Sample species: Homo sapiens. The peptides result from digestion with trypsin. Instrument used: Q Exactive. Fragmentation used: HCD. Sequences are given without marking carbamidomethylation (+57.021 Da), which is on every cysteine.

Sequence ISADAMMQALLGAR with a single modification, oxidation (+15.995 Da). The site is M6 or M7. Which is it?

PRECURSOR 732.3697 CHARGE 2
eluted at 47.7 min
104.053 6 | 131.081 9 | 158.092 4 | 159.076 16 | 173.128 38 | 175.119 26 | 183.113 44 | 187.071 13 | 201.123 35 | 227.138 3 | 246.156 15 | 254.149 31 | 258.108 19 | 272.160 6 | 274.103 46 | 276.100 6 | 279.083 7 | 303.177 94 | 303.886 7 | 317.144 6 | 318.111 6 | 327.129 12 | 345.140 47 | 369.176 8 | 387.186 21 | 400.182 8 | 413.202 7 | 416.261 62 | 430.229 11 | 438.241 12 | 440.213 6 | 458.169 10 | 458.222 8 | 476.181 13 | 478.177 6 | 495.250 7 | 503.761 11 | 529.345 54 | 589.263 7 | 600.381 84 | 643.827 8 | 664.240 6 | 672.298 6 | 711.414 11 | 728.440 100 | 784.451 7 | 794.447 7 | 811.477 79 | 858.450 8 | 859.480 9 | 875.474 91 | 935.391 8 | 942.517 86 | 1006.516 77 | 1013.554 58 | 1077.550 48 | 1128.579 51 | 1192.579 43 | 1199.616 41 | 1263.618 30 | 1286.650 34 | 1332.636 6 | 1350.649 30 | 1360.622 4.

The modification must be on M7, not on M6, to fit y8^2+ at 438.241, b6 at 589.263 and y8 at 875.474. The modification is assigned to M7: ISADAMM[Oxidation]QALLGAR.

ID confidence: 99%
Peak identities: y1 (175.119) | y2 (246.156) | y3 (303.177) | y4 (416.261) | y5 (529.345) | y6 (600.381) | y7 (728.440) | y8 (875.474) | y8^2+ (438.241) | y9 (1006.516) | y9^2+ (503.761) | y10 (1077.550) | y11 (1192.579) | y12 (1263.618) | y13 (1350.649) | b2 (201.123) | b3 (272.160) | b4 (387.186) | b5 (458.222) | b6 (589.263) | b9 (935.391) | y1-NH3 (158.092) | y7-NH3 (711.414) | y8-CH4SO (811.477) | y8-NH3 (858.450) | y9-CH4SO (942.517) | y9-NH3^2+ (495.250) | y10-CH4SO (1013.554) | y11-CH4SO (1128.579) | y12-CH4SO (1199.616) | y13-CH4SO (1286.650) | y13-H2O (1332.636) | b2-H2O (183.113) | b3-H2O (254.149) | b4-H2O (369.176) | b5-H2O (440.213) | b7-CH4SO (672.298) | a2 (173.128) | a5 (430.229) | int(SA-CO) (131.081) | int(SA) (159.076) | int(AD) (187.071) | int(ADA) (258.108) | int(SAD) (274.103) | int(M[Oxidation]Q) (276.100) | int(MM[Oxidation]) (279.083) | int(DAM) (318.111) | int(SADA) (345.140) | int(AMM[Oxidation]Q) (478.177) | imm M (104.053)